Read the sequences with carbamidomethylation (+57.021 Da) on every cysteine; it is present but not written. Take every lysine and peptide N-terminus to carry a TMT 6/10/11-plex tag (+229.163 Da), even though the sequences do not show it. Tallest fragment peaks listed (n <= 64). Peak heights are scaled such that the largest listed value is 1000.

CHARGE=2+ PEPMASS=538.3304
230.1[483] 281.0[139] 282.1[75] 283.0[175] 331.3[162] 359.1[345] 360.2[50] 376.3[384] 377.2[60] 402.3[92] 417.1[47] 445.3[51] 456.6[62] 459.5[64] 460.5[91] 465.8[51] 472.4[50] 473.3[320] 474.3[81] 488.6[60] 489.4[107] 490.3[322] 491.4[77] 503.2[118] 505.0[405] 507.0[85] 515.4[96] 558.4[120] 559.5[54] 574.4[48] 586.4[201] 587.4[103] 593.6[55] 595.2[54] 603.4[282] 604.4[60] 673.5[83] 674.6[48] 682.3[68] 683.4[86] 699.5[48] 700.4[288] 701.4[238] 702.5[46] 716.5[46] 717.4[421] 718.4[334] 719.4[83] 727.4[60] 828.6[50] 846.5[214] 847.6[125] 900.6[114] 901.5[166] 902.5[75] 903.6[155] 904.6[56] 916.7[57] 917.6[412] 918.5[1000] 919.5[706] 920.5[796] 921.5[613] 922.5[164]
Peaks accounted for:
377.2 → b1+
402.3 → y3+
472.4 → b2-H2O+
473.3 → y4+
474.3 → y4+ isotope
490.3 → b2+
491.4 → b2+ isotope
586.4 → y5+
587.4 → y5+ isotope
603.4 → b3+
604.4 → b3+ isotope
699.5 → y6+
901.5 → b6+
902.5 → b6+ isotope
What it could be:
* M[Oxidation]LLAVQR (confidence 90%)
Calculated mass: 1074.6422 Da | Share of listed intensity explained: 17% | Bond coverage: 5 of 6 | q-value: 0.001 | Protein match: Nuclear factor NF-kappa-B p105 subunit (Nfkb1, P25799) | Location: 523-529 | Protein's organism: Mus musculus | Order not fixed by the main ion series: V5-Q6

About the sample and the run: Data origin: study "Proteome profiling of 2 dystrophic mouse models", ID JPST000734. Sampled organism(s): Mus musculus. Recorded for this sample: strain: C57BL/6 background; material: tibialis anterior muscle; health: mixed: healthy and Duchenne muscular dystrophy models; time: 80 weeks of age; multiplexed genotypes: wild type, mdx, mdx52 (3 mice each). Digestion enzyme: trypsin. Instrument = Q Exactive; fragmentation = CID. MS2 resolution: low (0.5 m/z tolerance).